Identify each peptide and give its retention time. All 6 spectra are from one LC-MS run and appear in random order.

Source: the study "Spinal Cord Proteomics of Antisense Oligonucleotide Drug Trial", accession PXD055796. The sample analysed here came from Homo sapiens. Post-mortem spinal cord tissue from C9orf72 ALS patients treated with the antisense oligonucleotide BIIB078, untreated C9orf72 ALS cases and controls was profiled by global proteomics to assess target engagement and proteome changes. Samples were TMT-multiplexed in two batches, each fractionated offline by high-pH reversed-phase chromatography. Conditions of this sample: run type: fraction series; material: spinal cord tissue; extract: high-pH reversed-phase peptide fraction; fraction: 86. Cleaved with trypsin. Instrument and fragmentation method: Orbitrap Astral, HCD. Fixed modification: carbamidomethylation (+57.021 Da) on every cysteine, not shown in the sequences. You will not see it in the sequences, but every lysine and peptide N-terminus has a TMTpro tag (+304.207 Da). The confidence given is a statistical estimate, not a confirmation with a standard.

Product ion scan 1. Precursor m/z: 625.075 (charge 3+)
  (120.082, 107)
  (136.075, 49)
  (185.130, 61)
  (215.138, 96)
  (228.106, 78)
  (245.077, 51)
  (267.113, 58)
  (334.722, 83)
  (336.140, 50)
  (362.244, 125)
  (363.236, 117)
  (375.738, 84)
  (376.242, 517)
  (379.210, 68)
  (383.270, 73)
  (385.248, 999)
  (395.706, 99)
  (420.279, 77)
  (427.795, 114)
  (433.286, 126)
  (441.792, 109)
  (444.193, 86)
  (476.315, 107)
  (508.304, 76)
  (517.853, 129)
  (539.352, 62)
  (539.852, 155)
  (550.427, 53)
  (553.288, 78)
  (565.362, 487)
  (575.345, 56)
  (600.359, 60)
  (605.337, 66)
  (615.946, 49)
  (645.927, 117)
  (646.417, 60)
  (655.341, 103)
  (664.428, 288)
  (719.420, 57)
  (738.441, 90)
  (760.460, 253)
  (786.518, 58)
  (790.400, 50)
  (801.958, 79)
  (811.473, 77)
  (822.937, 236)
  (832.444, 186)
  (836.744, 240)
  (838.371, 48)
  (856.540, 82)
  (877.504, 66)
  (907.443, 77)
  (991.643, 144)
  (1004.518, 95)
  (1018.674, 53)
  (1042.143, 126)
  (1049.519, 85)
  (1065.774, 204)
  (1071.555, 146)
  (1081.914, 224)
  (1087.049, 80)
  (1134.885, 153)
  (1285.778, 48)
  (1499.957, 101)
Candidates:
1. ILHTLLTLVNK (confidence 90%)
Matched peaks: b(3)++ = 334.72; b(4)-H2O++ = 376.24; b(4)++ = 385.25; b(5)++ = 441.79; b(7)-H2O++ = 539.85; y(2)+ = 565.36; b(9)-H2O++ = 645.93; y(3)-H2O+ = 646.42; y(3)+ = 664.43; y(6)+ = 991.64
tR = 14.5 min

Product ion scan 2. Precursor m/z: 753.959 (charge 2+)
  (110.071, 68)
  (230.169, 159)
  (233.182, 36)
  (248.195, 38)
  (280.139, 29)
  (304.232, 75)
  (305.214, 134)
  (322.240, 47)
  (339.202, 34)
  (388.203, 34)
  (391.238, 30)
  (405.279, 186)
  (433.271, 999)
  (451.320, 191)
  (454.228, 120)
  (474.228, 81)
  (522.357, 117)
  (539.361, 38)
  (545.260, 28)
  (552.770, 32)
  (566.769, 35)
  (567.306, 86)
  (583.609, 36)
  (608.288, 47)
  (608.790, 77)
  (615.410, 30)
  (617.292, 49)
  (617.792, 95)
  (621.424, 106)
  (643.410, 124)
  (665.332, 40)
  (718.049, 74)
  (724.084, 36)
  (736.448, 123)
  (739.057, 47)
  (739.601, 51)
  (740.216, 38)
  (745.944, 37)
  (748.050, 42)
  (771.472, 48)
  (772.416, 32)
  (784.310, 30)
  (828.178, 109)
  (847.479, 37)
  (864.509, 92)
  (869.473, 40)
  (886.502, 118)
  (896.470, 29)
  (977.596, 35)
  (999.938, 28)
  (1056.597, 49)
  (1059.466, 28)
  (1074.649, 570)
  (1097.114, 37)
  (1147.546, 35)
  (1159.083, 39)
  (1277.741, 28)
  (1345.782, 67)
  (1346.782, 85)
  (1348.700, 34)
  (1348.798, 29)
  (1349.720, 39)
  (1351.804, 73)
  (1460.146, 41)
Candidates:
1. QPLQDVAK (confidence 99%)
Matched peaks: intact tag = 305.21; PLQ internal = 339.20; a(1)+ = 405.28; b(1)+ = 433.27; y(1)+ = 451.32; PLQD internal = 454.23; y(2)+ = 522.36; a(3)+ = 615.41; y(3)+ = 621.42; b(3)+ = 643.41; y(4)+ = 736.45; b(4)+ = 771.47; y(5)-NH3+ = 847.48; y(5)+ = 864.51; b(5)-NH3+ = 869.47; b(5)+ = 886.50; y(6)+ = 977.60; b(7)+ = 1056.60; y(7)+ = 1074.65
tR = 4.4 min

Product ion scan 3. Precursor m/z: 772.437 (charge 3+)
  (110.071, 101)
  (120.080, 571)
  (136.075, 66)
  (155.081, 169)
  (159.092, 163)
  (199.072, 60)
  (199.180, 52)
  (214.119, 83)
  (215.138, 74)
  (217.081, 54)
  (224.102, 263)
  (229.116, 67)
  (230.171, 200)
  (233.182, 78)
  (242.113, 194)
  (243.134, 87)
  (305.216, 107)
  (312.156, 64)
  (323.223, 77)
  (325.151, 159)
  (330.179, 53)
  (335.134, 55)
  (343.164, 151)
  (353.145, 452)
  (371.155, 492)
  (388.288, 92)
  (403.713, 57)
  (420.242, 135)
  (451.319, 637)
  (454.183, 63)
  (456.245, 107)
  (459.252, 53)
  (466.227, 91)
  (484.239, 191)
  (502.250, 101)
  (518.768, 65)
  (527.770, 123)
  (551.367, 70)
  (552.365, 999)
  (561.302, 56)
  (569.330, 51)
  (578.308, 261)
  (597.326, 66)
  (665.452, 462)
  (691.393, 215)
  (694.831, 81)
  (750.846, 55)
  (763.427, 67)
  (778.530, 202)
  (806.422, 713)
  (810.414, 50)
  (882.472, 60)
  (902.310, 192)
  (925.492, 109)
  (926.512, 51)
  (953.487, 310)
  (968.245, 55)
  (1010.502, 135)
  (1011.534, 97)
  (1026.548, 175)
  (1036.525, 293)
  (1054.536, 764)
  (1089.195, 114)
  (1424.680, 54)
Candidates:
1. DGTIDFTPGSELLITK (confidence 99%)
Matched peaks: imm(F) = 120.08; PG internal = 155.08; SE-H2O internal = 199.07; TI internal = 215.14; SE internal = 217.08; PGS-H2O internal = 224.10; ID internal = 229.12; PGS internal = 242.11; EL internal = 243.13; intact tag = 305.22; PGSE internal = 371.16; b(1)+ = 420.24; y(1)+ = 451.32; b(2)-H2O+ = 459.25; PGSEL internal = 484.24; y(2)+ = 552.37; b(3)+ = 578.31; PGSELL internal = 597.33; y(3)+ = 665.45; b(4)+ = 691.39; y(4)+ = 778.53; b(5)+ = 806.42; a(6)+ = 925.49; b(6)+ = 953.49; b(7)-H2O+ = 1036.53; b(7)+ = 1054.54; b(11)+ = 1424.68
tR = 13.0 min

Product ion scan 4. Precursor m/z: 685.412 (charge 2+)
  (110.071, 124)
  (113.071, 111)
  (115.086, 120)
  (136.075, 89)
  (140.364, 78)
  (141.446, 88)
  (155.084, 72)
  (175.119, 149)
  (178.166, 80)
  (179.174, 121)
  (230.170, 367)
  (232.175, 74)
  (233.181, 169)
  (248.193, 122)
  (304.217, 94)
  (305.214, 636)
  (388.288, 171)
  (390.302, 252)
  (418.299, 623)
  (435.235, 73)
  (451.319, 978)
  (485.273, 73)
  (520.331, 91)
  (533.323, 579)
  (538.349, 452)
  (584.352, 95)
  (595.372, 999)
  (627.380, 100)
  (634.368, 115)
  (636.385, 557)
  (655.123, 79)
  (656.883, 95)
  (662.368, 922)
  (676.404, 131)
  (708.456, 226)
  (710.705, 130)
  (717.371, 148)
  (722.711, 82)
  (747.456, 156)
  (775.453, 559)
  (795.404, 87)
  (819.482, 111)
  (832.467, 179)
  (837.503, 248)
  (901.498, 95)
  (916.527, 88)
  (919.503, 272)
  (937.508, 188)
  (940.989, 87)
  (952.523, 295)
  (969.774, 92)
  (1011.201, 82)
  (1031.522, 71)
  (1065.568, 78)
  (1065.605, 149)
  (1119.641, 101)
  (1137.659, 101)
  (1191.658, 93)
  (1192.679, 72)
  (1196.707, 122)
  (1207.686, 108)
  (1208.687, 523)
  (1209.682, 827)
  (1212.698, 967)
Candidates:
1. LDELGSK (confidence 99%)
Matched peaks: intact tag = 305.21; a(1)+ = 390.30; b(1)+ = 418.30; y(1)+ = 451.32; y(2)-H2O+ = 520.33; b(2)+ = 533.32; y(2)+ = 538.35; y(3)+ = 595.37; a(3)+ = 634.37; b(3)+ = 662.37; p-H2O++ = 676.40; y(4)+ = 708.46; a(4)+ = 747.46; b(4)+ = 775.45; y(5)-H2O+ = 819.48; b(5)+ = 832.47; y(5)+ = 837.50; b(6)-H2O+ = 901.50; b(6)+ = 919.50; y(6)+ = 952.52
tR = 5.6 min

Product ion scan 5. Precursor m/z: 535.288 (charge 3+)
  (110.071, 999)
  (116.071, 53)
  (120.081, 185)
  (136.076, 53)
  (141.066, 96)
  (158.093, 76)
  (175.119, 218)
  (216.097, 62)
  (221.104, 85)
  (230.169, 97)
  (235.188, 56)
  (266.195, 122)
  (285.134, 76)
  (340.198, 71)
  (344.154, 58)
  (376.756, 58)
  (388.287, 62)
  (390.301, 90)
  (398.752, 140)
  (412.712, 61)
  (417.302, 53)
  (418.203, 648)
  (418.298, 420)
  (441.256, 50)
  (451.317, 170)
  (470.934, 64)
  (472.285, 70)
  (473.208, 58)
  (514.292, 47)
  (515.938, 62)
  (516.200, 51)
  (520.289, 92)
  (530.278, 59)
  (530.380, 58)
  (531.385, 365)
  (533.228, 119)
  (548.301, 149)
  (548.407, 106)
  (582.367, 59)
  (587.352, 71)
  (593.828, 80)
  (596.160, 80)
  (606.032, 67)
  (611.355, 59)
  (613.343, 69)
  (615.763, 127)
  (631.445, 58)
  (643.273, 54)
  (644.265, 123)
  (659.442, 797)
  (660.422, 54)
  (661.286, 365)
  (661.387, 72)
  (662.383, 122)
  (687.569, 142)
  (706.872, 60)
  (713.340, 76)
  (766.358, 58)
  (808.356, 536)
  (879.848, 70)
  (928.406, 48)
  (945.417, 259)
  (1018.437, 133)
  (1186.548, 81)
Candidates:
1. LLQHFQDGGER (confidence 99%)
Matched peaks: imm(H) = 110.07; imm(F) = 120.08; y(1)-NH3+ = 158.09; y(1)+ = 175.12; HF internal = 285.13; y(3)-NH3+ = 344.15; a(1)+ = 390.30; b(4)++ = 398.75; y(4)+ = 418.20; b(1)+ = 418.30; b(5)++ = 472.29; y(8)++ = 473.21; y(5)-NH3+ = 516.20; b(2)+ = 531.39; y(5)+ = 533.23; b(7)++ = 593.83; b(8)-H2O++ = 613.34; a(3)+ = 631.45; y(6)-H2O+ = 643.27; y(6)-NH3+ = 644.27; b(3)+ = 659.44; y(6)+ = 661.29; y(7)+ = 808.36; y(8)+ = 945.42; y(10)+ = 1186.55
tR = 3.9 min

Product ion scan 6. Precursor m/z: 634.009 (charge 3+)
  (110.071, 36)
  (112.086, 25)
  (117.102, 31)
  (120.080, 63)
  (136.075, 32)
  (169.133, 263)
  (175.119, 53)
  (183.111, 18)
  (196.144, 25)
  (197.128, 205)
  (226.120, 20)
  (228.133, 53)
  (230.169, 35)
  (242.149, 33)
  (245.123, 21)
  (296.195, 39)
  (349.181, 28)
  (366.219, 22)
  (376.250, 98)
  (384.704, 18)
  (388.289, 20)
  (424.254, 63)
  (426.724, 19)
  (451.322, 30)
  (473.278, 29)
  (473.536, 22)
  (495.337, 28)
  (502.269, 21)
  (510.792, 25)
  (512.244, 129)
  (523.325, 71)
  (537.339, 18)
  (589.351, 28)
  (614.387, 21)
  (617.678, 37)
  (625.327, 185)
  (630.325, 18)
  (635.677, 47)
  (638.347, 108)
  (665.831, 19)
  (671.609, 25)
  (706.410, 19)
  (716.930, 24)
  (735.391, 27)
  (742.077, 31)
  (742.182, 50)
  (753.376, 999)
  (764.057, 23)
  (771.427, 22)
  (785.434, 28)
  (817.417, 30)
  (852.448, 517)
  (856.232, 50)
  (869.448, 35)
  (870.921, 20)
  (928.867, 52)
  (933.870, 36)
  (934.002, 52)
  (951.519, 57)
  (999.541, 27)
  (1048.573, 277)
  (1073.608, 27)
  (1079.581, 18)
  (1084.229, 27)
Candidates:
1. AFDDVPVVQIYSSR (confidence 98%)
Matched peaks: imm(R-NH3) = 112.09; imm(F) = 120.08; imm(Y) = 136.08; VP-CO internal = 169.13; y(1)+ = 175.12; VP internal = 197.13; VQ internal = 228.13; QI internal = 242.15; y(2)-NH3+ = 245.12; VPV internal = 296.20; y(3)+ = 349.18; b(1)+ = 376.25; PVVQ internal = 424.25; y(7)++ = 426.72; y(4)+ = 512.24; b(2)+ = 523.33; PVVQI internal = 537.34; y(5)+ = 625.33; b(3)+ = 638.35; y(6)-H2O+ = 735.39; b(4)+ = 753.38; b(5)+ = 852.45; y(8)+ = 951.52; b(7)+ = 1048.57
tR = 11.2 min